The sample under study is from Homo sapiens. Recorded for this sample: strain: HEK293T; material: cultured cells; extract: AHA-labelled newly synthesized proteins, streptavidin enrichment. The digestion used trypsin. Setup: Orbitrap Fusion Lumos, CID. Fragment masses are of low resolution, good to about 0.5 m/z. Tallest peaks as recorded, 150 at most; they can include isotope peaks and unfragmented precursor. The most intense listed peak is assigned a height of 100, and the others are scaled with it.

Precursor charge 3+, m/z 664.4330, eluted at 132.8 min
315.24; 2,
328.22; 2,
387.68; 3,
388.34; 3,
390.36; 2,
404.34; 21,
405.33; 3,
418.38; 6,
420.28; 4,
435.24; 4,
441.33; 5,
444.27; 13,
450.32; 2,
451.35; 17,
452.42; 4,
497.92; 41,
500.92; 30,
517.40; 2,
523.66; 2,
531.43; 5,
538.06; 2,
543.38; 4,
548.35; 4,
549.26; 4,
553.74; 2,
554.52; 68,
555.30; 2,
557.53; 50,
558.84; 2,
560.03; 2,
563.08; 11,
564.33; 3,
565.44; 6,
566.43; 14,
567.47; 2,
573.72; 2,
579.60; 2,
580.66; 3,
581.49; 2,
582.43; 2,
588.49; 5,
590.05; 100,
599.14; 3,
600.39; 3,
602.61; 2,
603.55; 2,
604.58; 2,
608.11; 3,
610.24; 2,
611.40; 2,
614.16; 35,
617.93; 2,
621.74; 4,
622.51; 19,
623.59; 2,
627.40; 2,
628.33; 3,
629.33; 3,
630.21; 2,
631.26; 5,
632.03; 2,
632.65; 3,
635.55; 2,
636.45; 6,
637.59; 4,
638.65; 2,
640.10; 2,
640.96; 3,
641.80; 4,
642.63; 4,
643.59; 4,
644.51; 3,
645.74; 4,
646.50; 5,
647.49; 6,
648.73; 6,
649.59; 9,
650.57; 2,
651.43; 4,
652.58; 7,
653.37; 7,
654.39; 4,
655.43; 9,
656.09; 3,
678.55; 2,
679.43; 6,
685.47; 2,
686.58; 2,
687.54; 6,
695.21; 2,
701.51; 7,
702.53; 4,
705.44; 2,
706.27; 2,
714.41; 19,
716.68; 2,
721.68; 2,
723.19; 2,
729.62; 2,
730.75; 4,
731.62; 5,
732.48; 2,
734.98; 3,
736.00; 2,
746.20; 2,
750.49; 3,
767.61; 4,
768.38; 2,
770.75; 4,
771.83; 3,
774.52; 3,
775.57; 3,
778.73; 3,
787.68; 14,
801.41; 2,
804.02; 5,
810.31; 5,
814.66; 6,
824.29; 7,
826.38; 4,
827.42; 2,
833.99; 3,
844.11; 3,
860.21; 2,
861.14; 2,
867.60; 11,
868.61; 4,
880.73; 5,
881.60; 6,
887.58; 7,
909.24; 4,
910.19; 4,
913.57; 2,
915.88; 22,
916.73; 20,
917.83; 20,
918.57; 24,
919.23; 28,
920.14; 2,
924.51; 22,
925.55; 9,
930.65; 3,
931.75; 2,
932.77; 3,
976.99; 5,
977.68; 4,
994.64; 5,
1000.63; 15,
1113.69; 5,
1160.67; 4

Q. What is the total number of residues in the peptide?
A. Peptide length = 17 residues.

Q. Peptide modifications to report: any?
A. Yes, the peptide carries a TMTpro tag on the N-terminus.

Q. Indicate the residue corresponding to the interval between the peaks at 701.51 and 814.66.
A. The spacing of 113.15 matches leucine or isoleucine (L/I), whose residue mass is 113.08.

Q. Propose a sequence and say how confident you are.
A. {"[+304.2071]-LLGLLPGRPGLAALLGR": "firm"}

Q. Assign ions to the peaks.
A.
y16 2+ 787.68
b8 2+ 563.08
y9 867.60
b4 701.51
b5 814.66
b1 418.38
b3 588.49
b2 531.43
y9 13C 868.61
y6 600.39

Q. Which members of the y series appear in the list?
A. y6, y9 and y16.

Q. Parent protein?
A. CDP-diacylglycerol--glycerol-3-phosphate 3-phosphatidyltransferase, mitochondrial (PGS1, Q32NB8), residues 17 to 33.

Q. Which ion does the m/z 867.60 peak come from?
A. Identity of m/z 867.60: y9 - the last 9 residues (PGLAALLGR), charge 1+.

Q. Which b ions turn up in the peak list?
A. b1, b2, b3, b4, b5 and b8.